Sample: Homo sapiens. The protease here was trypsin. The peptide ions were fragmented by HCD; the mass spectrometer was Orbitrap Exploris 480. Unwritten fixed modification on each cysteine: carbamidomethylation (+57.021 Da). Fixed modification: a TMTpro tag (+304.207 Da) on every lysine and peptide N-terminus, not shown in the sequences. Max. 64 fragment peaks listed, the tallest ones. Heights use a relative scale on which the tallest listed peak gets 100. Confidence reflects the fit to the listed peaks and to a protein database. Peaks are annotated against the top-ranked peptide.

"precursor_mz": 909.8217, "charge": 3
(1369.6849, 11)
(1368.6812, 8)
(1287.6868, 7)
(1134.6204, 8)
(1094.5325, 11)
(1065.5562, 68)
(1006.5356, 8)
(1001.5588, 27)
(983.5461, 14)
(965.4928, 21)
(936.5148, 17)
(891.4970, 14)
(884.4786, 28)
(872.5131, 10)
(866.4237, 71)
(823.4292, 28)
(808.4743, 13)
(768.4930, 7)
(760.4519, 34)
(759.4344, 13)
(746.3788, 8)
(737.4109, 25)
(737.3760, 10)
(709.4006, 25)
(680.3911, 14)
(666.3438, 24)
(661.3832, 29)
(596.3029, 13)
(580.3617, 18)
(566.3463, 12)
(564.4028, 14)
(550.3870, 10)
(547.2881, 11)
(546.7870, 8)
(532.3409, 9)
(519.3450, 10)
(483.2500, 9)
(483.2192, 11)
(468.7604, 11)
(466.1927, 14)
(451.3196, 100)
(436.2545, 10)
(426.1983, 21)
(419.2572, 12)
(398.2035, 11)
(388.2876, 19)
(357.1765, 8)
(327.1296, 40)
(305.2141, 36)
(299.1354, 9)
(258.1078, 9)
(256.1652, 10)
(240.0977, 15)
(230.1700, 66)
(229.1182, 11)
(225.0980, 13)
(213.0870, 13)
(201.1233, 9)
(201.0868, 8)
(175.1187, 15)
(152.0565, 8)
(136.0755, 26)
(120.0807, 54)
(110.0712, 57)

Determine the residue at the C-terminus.
Lysine (K)

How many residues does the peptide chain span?
18 residues long.

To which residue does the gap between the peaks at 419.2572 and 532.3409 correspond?
The peaks are 113.0837 apart, matching leucine or isoleucine (L/I) with residue mass 113.0841.

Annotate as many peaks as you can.
| m/z | ion |
|---|---|
| 451.32 | y1 |
| 580.36 | y2 |
| 709.40 | y3 |
| 808.47 | y4 |
| 680.39 | y9++ |
| 419.26 | b1 |
| 532.34 | b2 |
| 661.38 | b3 |
| 760.45 | b4 |
| 891.50 | b5 |
| 1368.68 | b9 |
| 110.07 | H immonium |
| 120.08 | F immonium |
| 305.21 | whole tag |
| 1369.68 | b9 iso1 |

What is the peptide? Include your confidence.
NIEVMNSFELLSHTVEEK
Confidence: 99%

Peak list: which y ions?
y1, y2, y3, y4 and y9.